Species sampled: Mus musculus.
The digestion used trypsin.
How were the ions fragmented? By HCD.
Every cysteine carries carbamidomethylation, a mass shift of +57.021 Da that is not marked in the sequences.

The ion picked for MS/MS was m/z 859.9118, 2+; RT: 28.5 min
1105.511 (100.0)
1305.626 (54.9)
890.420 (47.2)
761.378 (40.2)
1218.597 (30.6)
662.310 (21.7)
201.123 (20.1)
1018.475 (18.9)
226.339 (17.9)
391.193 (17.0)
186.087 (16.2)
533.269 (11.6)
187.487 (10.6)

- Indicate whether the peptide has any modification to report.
  None.

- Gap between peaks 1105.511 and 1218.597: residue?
  Taking the difference yields 113.086, in agreement with leucine or isoleucine (L/I), residue mass 113.084.

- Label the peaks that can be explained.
  391.193 = y3 +SER, 533.269 = y5 +AA, 662.310 = y6 +E, 761.378 = y7 +V, 890.420 = y8 +E, 1018.475 = y9 +Q, 1105.511 = y10 +S, 1218.597 = y11 +L, 1305.626 = y12 +S, 201.123 = a2, 186.087 = internal-GQ

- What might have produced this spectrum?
  EVGQSLSQEVEAASER (confident)

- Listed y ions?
  y3, y5, y6, y7, y8, y9, y10, y11 and y12.

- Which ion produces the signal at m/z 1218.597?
  It is y11 at m/z 1218.597: the last 11 residues (LSQEVEAASER), charge 1+.